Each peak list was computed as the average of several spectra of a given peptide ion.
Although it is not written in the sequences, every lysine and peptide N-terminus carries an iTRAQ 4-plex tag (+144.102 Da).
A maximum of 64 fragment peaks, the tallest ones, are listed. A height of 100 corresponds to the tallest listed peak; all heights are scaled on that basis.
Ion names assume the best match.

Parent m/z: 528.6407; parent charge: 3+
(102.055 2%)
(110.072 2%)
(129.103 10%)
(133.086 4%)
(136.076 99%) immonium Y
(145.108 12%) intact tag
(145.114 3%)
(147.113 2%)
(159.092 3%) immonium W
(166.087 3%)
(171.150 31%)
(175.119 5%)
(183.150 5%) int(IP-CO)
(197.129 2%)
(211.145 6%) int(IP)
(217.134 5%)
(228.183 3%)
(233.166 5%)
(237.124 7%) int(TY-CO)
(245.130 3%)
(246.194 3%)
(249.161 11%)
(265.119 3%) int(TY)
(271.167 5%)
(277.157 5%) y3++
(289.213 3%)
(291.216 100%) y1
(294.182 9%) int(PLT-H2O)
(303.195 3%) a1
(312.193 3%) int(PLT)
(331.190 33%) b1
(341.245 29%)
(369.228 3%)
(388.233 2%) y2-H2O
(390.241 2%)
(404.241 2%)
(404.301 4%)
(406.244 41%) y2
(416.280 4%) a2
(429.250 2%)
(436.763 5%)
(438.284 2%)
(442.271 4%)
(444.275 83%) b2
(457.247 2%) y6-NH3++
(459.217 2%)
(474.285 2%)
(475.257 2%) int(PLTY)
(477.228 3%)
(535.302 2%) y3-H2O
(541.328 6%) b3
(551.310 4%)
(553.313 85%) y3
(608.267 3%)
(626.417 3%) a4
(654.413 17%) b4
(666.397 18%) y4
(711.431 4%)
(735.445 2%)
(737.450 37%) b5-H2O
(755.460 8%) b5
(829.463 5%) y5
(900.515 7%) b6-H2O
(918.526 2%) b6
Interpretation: WIPLTYIFDK (99%)
Mods: only the fixed ones; Molecular formula: C74[13C]6H118N14[15N]2O17; Theoretical neutral mass: 1582.9003 Da; Share of listed intensity explained: 78%; Backbone bonds with an ion: 9 of 9; Residues whose order the peaks leave open: none

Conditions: Species of origin: Plasmodium falciparum. MS/MS fragmentation: HCD.